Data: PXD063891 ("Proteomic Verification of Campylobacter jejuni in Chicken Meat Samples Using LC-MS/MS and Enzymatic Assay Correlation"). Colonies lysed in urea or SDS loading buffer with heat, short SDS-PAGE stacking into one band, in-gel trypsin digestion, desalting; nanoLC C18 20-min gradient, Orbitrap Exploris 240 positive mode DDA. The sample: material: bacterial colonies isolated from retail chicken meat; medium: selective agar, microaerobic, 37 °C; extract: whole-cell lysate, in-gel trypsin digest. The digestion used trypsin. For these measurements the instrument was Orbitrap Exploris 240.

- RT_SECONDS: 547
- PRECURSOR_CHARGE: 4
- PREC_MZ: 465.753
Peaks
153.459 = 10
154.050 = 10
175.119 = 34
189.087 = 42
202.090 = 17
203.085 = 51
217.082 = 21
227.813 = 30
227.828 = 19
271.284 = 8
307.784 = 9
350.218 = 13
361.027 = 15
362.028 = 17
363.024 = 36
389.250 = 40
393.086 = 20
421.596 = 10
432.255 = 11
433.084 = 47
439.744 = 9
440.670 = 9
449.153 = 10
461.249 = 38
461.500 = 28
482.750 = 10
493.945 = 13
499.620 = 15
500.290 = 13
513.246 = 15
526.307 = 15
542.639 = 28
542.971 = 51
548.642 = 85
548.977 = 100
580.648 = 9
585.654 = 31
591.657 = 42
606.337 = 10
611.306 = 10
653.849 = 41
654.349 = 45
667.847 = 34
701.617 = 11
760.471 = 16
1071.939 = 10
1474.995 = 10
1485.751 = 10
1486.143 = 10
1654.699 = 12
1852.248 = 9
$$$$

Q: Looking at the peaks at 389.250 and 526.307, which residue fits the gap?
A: The separation is 137.057, consistent with histidine (H) at residue mass 137.059.

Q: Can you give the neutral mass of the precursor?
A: That works out to 1858.983 Da: (m/z − 1.00728) × 4.

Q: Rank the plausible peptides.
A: SEFYREGRVPLHTLR [99%]

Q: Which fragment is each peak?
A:
ion	m/z
y1	175.119
a2	189.087
b2	217.082
y9 3+	350.218
y3	389.250
prec-H2O 4+	461.249
prec-NH3 4+	461.500
y12 3+	499.620
b8 2+	513.246
y4	526.307
y13 3+	548.642
y13 3+ iso1	548.977
y14 3+	591.657
b10 2+	611.306
b11 2+	667.847

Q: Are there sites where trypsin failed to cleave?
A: Cleavage did not occur after R5 and R8; the total is 2.

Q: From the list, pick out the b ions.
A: b2, b8, b10 and b11.

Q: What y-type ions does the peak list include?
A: y1, y3, y4, y9, y12, y13 and y14.